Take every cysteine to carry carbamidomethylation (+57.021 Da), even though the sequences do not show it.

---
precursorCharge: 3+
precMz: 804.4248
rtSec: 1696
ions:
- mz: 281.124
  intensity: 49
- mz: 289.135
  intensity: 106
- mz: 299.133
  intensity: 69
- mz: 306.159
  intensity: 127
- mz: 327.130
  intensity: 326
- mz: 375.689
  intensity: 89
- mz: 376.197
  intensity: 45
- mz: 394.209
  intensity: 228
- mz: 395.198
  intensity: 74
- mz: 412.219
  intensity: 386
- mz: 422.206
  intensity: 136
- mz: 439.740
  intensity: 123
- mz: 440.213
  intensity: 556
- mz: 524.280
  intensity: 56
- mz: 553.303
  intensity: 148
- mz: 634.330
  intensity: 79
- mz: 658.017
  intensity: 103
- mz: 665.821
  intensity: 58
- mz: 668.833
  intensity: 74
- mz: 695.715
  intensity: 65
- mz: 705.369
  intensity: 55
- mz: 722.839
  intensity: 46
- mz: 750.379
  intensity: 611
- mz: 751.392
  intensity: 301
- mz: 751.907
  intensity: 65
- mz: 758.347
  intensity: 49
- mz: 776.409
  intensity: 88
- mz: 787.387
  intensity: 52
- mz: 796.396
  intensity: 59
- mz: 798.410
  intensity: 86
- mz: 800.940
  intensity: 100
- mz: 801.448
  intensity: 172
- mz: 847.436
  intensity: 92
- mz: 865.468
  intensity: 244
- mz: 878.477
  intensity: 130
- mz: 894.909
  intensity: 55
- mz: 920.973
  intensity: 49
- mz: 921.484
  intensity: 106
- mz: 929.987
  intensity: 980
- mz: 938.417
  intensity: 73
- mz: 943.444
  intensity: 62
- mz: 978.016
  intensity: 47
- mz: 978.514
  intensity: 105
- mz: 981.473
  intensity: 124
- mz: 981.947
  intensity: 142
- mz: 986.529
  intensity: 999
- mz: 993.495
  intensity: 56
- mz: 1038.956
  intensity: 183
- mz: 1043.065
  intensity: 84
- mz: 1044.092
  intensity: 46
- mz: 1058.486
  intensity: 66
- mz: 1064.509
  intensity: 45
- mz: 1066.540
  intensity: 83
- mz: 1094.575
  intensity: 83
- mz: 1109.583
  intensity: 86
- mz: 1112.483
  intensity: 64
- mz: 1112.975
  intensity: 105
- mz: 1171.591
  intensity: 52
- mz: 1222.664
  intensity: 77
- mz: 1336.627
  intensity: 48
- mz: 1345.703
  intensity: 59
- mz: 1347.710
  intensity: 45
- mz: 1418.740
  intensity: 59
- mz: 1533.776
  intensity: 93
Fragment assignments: a3 at 299.133, b3 at 327.130, y6++ at 375.689, a4 at 412.219, b4-H2O at 422.206, y7++ at 439.740, b4 at 440.213, y4 at 524.280, b5 at 553.303, y18+++ at 695.715, y6 at 750.379, precursor-H2O+++ at 798.410, y14++ at 800.940, y14++ iso1 at 801.448, y15++ at 865.468, y7 at 878.477, y16-H2O++ at 920.973, y16-NH3++ at 921.484, y16++ at 929.987, y17-NH3++ at 978.016, y17-NH3++ iso1 at 978.514, y17++ at 986.529, y8 at 993.495, y18++ at 1043.065, b9 at 1066.540, y12 at 1345.703, b12 at 1347.710, b13 at 1418.740, b14 at 1533.776
Hits:
- (pyro)-QNTIIEEVRPLAADKPESYVR (99%)
Modifications: cyclisation to pyroglutamate on the N-terminus
Formula: C106H171N29O35
Calculated monoisotopic mass: 2410.2492 Da
Bond coverage: 11 of 20
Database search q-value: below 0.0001
Protein: Probable ATP-binding protein YbiT (MXAN_3339, Q1D735)
Location: 405-425
Species: Myxococcus xanthus
Order not fixed by the main ion series: Q1-T3, V8-R9, P10-A12, P16-E17, S18-R21

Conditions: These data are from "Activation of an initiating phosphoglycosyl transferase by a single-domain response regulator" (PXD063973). The sample is from Myxococcus xanthus DK 1622. Proteins were cut into peptides with trypsin. How were the spectra acquired? On Orbitrap Exploris 480, using HCD.